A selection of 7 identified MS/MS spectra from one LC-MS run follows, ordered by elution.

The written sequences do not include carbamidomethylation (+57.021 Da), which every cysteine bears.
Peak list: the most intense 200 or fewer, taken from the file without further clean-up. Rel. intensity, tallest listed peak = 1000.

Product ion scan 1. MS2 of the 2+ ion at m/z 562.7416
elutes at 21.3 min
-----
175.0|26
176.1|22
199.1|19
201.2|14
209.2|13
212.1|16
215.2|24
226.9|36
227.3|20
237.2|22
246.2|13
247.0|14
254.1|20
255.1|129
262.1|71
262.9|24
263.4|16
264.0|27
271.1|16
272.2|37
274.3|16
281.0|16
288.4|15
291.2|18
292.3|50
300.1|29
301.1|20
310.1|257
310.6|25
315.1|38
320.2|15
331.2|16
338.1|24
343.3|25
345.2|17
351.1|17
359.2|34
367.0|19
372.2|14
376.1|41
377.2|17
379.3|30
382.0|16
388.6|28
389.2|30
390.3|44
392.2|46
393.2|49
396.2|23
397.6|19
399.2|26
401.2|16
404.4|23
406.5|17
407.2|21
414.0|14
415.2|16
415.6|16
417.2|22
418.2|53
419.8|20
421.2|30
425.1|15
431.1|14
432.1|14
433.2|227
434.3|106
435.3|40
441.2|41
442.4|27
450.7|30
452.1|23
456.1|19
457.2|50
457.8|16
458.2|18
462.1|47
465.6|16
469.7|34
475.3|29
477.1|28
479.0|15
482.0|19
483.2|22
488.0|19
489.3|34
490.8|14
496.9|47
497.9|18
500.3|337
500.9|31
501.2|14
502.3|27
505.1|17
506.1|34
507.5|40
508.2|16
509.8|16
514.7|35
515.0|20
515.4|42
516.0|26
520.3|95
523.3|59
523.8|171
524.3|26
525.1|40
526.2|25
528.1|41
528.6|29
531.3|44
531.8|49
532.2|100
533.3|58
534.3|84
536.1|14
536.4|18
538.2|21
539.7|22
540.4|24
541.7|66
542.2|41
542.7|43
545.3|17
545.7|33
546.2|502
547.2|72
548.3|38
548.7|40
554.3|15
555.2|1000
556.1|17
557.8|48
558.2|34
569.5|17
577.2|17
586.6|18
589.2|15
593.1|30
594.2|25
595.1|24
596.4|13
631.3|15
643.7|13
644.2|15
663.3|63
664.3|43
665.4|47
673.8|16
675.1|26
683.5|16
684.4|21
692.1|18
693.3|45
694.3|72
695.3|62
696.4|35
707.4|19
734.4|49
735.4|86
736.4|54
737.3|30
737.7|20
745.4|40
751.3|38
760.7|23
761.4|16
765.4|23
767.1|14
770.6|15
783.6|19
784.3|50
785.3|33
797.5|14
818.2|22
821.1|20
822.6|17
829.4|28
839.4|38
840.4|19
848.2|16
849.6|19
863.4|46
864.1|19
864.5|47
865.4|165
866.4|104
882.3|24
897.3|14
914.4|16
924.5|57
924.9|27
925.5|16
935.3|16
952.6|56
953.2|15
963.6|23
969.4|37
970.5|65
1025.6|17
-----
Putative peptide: TCEAMVGNSR (90%)
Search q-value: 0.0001
Stretches of unproven order: T1-E3, N8-S9
Peak labels:
| m/z | ion |
|---|---|
| 175.0 | y1 |
| 376.1 | y3 |
| 433.2 | y4 |
| 462.1 | b4 |
| 532.2 | y5 |
| 663.3 | y6 |
| 734.4 | y7 |

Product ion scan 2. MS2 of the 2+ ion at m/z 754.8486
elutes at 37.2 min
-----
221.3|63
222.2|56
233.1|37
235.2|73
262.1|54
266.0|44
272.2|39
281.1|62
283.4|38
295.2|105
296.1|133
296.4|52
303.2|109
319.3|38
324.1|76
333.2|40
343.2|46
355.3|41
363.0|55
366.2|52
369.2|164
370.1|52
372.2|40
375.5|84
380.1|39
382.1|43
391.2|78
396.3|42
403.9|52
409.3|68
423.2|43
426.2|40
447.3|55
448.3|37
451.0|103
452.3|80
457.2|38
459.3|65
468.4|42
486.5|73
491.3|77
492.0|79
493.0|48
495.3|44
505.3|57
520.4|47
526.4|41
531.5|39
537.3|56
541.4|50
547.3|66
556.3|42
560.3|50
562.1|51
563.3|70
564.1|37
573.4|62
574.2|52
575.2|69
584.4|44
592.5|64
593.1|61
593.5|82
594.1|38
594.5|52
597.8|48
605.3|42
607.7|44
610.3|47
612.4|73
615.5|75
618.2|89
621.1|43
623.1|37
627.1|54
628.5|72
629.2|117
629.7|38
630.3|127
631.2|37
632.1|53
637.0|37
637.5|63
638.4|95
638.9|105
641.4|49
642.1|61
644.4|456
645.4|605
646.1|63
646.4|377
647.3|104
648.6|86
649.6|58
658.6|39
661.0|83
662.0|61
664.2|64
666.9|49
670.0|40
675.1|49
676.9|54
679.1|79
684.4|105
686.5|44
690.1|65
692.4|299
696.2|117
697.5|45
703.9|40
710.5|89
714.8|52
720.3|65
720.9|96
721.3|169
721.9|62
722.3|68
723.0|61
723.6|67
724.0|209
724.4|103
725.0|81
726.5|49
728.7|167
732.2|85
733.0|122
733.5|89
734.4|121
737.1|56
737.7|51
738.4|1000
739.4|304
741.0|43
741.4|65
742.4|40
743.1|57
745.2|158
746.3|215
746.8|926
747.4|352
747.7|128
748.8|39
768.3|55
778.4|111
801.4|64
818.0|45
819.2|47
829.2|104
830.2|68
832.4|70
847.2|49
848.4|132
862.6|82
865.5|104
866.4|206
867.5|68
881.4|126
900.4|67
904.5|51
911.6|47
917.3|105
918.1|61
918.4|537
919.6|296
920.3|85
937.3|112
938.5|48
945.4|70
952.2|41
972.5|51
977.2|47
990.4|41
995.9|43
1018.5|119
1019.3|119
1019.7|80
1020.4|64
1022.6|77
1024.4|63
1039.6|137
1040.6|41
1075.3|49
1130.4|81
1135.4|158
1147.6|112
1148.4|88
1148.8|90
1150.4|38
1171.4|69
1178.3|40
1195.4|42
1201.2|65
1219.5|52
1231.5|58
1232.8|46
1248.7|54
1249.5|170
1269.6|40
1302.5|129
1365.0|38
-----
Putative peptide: YAQQTGDTPGDISR (99%)
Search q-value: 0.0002
Stretches of unproven order: Y1-A2, G6-D7, G10-D11, S13-R14
Peak labels:
| m/z | ion |
|---|---|
| 235.2 | b2 |
| 262.1 | y2 |
| 375.5 | y3 |
| 491.3 | b4 |
| 547.3 | y5 |
| 575.2 | b5-NH3 |
| 644.4 | y6 |
| 745.2 | y7 |
| 747.4 | b7-NH3 |
| 848.4 | b8-NH3 |
| 865.5 | b8 |
| 917.3 | y9 |
| 945.4 | b9-NH3 |
| 1018.5 | y10 |

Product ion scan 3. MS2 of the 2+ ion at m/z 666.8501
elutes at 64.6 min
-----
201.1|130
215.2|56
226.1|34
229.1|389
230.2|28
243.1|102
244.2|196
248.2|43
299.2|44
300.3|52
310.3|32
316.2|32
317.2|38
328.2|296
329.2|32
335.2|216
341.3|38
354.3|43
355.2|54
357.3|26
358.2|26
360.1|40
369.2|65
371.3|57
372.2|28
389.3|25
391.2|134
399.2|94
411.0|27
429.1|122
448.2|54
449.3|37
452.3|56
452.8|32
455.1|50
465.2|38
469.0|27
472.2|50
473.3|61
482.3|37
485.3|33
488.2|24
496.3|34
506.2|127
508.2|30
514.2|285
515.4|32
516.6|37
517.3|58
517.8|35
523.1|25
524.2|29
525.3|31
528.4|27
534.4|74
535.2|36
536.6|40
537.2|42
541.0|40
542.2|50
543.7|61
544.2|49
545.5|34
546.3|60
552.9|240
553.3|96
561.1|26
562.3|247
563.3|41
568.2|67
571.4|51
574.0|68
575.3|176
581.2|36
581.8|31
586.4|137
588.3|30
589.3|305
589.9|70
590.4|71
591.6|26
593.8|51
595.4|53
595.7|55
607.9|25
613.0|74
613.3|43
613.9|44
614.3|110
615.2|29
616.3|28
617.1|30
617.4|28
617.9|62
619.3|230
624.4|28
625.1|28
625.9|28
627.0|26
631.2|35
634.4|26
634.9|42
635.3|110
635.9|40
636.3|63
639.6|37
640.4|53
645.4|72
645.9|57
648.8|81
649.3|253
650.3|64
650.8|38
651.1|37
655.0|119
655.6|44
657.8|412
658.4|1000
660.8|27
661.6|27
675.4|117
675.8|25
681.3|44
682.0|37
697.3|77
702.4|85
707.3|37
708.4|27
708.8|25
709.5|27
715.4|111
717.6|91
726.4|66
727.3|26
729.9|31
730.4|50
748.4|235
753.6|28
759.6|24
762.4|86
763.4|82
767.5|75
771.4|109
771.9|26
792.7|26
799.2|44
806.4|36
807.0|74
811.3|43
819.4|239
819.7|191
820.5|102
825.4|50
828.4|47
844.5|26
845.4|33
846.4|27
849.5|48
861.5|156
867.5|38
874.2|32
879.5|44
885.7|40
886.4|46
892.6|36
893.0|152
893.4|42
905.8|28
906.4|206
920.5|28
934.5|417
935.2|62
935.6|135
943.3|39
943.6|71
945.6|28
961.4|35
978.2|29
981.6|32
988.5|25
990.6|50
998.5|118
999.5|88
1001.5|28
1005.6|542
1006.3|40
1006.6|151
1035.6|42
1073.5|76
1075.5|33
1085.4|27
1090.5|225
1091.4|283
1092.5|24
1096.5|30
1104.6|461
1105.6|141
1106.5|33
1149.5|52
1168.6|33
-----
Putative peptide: VEVADGSINLSTK (99%)
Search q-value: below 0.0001
Stretches of unproven order: V1-E2, N9-L10, T12-K13
Peak labels:
| m/z | ion |
|---|---|
| 201.1 | a2 |
| 229.1 | b2 |
| 248.2 | y2 |
| 328.2 | b3 |
| 335.2 | y3 |
| 399.2 | b4 |
| 496.3 | b5-H2O |
| 514.2 | b5 |
| 552.9 | y11++ |
| 553.3 | b6-H2O |
| 562.3 | y5 |
| 563.3 | y5 13C |
| 571.4 | b6 |
| 657.8 | p-H2O++ |
| 675.4 | y6 |
| 762.4 | y7 |
| 771.4 | b8 |
| 819.4 | y8 |
| 934.5 | y9 |
| 998.5 | b10 |
| 999.5 | b10 13C |
| 1005.6 | y10 |
| 1104.6 | y11 |
| 1105.6 | y11 13C |

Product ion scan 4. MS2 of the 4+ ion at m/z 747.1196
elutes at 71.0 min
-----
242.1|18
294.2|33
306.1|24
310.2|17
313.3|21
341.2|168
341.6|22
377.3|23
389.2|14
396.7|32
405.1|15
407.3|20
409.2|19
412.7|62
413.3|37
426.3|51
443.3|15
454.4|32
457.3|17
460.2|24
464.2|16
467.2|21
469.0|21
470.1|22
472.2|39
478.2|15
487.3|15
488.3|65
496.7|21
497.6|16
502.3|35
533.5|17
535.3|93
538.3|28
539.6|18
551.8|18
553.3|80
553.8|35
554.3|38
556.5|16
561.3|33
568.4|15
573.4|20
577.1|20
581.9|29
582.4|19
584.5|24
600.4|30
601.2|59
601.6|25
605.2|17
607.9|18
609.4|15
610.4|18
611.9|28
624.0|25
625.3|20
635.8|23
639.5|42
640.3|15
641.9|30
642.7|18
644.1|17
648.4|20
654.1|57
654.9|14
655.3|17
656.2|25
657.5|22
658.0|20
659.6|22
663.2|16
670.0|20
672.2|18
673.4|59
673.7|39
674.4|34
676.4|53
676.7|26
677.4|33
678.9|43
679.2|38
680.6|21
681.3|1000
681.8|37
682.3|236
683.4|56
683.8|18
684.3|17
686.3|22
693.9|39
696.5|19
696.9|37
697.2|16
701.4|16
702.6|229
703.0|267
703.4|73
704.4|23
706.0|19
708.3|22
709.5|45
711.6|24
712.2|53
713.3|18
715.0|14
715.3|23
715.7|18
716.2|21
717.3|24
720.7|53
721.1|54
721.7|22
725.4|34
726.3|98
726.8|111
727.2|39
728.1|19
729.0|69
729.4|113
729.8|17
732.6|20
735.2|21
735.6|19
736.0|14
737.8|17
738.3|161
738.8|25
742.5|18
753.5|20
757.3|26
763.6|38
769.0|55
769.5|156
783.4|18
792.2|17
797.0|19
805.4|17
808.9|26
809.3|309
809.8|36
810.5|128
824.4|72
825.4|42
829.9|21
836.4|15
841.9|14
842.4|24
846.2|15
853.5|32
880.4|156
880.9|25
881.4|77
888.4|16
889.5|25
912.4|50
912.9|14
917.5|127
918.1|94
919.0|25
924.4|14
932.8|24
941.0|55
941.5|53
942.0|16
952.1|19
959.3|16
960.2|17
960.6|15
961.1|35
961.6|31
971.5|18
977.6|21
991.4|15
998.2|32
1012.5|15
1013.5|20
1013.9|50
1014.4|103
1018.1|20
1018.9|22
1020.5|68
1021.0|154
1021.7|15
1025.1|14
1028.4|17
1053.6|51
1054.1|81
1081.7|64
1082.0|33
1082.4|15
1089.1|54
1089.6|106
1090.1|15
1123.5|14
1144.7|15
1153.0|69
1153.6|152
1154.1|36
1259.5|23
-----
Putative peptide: KAPAVASQAPALGDGEKLESNAAQPDYMR (99%)
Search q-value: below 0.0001
Stretches of unproven order: K1-V5, S7-A9, P10-E19, S20-A22, P25-Y27, M28-R29
Peak labels:
| m/z | ion |
|---|---|
| 306.1 | y2 |
| 341.2 | y5++ |
| 467.2 | b5 |
| 538.3 | b6 |
| 681.3 | y5 |
| 703.0 | b22+++ |
| 726.8 | b23+++ |
| 769.5 | b24+++ |
| 809.3 | y6 |
| 824.4 | b9 |
| 825.4 | b9 13C |
| 880.4 | y7 |
| 917.5 | b19++ |
| 1153.6 | b24++ |

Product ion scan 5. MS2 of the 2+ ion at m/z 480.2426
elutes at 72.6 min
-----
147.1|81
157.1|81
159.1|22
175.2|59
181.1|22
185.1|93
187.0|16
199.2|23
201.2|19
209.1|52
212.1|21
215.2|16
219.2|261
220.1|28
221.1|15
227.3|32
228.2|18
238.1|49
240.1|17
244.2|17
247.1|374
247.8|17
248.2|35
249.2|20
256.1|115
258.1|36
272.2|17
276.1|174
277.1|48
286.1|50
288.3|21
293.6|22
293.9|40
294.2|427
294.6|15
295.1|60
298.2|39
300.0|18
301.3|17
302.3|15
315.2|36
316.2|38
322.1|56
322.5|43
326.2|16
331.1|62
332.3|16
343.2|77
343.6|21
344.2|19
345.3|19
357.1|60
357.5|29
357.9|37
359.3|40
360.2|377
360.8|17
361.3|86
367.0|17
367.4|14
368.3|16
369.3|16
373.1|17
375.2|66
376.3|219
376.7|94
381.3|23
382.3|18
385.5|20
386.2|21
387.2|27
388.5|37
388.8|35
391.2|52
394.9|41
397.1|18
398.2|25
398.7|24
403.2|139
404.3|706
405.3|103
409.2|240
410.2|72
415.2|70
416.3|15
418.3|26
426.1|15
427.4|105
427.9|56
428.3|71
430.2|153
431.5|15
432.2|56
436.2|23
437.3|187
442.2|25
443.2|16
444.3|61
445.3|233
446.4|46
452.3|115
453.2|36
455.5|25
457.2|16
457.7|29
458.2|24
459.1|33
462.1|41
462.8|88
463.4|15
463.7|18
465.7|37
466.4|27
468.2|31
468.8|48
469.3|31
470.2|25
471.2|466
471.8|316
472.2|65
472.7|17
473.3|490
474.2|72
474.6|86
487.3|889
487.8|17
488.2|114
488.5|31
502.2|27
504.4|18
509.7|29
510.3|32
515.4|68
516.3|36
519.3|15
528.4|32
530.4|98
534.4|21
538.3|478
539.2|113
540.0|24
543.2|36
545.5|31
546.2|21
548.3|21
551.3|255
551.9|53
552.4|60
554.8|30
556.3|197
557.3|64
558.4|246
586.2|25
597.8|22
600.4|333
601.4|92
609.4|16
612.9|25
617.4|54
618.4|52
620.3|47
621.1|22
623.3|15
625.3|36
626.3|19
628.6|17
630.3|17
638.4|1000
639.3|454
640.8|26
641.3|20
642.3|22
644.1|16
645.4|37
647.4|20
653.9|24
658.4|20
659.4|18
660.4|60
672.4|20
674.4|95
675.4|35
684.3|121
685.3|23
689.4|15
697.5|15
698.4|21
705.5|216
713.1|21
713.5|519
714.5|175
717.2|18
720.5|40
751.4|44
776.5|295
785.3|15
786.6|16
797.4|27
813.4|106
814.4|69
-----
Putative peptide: [Gln->pyro-Glu]-QPISFQEK (99%)
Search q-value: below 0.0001
Stretches of unproven order: Q1-P2
Peak labels:
| m/z | ion |
|---|---|
| 147.1 | y1 |
| 181.1 | a2 |
| 209.1 | b2 |
| 276.1 | y2 |
| 294.2 | a3 |
| 322.1 | b3 |
| 376.3 | y6++ |
| 391.2 | b4-H2O |
| 404.3 | y3 |
| 405.3 | y3 13C |
| 409.2 | b4 |
| 410.2 | b4 13C |
| 471.2 | p-H2O++ |
| 538.3 | b5-H2O |
| 551.3 | y4 |
| 556.3 | b5 |
| 557.3 | b5 13C |
| 638.4 | y5 |
| 639.3 | y5 13C |
| 684.3 | b6 |
| 685.3 | b6 13C |
| 751.4 | y6 |
| 813.4 | b7 |
| 814.4 | b7 13C |

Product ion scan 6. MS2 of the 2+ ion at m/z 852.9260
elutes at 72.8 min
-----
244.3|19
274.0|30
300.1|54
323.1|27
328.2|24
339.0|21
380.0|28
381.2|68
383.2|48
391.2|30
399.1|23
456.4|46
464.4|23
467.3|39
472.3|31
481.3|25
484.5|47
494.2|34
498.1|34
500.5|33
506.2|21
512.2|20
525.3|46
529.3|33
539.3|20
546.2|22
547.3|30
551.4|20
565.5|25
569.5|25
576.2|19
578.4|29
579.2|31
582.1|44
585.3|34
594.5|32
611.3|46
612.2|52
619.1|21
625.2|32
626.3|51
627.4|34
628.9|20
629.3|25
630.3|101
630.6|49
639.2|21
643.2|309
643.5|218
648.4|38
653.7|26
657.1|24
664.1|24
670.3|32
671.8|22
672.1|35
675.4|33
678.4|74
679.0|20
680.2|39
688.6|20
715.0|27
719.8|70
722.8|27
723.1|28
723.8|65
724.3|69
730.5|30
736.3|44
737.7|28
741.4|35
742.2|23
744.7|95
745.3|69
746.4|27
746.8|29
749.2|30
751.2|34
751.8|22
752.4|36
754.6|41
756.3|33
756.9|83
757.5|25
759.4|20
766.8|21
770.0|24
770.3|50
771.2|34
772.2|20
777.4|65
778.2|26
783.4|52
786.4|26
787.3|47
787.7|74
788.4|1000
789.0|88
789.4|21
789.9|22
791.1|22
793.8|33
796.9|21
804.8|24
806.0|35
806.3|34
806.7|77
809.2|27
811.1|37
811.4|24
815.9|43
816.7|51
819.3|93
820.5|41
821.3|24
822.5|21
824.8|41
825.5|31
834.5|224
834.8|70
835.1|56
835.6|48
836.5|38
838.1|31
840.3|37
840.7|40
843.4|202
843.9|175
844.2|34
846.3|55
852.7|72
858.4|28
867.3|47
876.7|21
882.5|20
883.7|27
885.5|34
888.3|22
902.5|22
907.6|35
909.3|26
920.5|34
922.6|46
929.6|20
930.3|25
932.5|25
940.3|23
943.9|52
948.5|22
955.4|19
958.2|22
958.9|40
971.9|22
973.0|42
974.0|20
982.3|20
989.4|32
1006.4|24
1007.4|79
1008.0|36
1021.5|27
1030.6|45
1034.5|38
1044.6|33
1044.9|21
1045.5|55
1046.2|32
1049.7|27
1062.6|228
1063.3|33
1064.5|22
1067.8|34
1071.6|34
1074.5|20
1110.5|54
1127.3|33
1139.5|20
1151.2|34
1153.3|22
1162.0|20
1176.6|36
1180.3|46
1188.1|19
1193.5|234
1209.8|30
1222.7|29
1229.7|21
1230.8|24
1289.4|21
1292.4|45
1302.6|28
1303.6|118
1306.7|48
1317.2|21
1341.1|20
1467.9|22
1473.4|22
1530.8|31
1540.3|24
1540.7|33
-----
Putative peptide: TALLLGESNYPQQDR (90%)
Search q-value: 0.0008
Stretches of unproven order: T1-L4, G6-S8, N9-Y10, Q12-D14
Peak labels:
| m/z | ion |
|---|---|
| 381.2 | b4-H2O |
| 546.2 | y4 |
| 551.4 | b6-H2O |
| 643.2 | y5 |
| 788.4 | y6-H2O |
| 843.9 | p-H2O++ |
| 882.5 | b9-NH3 |
| 920.5 | y7 |
| 1062.6 | b10 |
| 1193.5 | y10 |
| 1306.7 | y11 |
| 1530.8 | b14 |

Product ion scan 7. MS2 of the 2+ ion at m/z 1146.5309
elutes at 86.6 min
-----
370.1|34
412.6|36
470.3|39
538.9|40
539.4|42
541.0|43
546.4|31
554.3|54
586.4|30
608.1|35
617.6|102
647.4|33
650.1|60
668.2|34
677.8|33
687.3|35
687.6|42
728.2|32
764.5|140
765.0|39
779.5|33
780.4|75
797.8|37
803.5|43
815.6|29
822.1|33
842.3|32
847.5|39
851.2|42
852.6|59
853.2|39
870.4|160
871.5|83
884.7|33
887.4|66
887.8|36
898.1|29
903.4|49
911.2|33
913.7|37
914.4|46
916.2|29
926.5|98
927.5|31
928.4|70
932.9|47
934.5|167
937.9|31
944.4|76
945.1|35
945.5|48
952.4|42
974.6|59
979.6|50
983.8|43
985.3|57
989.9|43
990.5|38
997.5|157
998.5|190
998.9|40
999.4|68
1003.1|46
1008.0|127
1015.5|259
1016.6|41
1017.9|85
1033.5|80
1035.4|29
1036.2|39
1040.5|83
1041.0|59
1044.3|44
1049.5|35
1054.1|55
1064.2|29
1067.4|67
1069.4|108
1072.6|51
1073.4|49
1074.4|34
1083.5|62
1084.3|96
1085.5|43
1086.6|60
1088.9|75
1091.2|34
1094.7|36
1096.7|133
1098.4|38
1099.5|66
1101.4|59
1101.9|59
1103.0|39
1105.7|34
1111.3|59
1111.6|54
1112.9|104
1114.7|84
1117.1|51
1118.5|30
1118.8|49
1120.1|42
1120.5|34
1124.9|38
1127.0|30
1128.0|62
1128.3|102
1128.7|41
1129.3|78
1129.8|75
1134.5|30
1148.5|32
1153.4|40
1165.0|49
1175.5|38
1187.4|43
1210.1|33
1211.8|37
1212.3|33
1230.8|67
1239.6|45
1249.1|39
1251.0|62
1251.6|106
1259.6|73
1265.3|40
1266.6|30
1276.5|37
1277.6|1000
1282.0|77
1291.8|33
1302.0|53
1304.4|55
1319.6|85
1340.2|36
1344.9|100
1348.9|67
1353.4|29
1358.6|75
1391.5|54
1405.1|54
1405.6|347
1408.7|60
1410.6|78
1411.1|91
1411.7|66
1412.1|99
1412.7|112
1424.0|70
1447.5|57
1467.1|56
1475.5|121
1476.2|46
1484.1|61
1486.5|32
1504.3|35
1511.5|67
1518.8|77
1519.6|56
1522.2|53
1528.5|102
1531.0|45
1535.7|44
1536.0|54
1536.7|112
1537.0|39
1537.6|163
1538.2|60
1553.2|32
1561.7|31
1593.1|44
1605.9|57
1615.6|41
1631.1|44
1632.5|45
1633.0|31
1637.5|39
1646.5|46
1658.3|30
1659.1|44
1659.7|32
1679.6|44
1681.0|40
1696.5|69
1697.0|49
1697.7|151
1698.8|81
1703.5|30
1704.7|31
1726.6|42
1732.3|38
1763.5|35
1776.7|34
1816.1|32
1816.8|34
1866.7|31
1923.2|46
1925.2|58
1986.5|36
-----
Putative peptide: LAEVSCNLGAPM[Oxidation]VGINCDDLK (99%)
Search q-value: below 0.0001
Stretches of unproven order: L1-N7, P11-M12, G14-I15, N16-K21
Peak labels:
| m/z | ion |
|---|---|
| 764.5 | y6 |
| 870.4 | b8-NH3 |
| 871.5 | b8-NH3 13C |
| 887.4 | b8 |
| 926.5 | b9-H2O |
| 934.5 | y8 |
| 944.4 | b9 |
| 997.5 | b10-H2O |
| 998.5 | b10-NH3 |
| 1015.5 | b10 |
| 1033.5 | y9 |
| 1277.6 | y11 |
| 1405.6 | y13 |
| 1518.8 | y14 |
| 1519.6 | y14 13C |

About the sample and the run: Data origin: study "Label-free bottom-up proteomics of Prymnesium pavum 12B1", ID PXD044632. The analysed material came from Prymnesium parvum. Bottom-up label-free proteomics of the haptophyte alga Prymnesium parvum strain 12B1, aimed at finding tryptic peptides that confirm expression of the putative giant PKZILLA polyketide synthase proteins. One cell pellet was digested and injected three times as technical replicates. Conditions of this sample: strain: 12B1; material: lyophilized cell pellet; extract: tryptic peptides (urea/SDS lysate). Cleaved with trypsin. Peptides were fragmented with CID and the spectra were recorded on Orbitrap Fusion. Fragment tolerance: 0.5 m/z.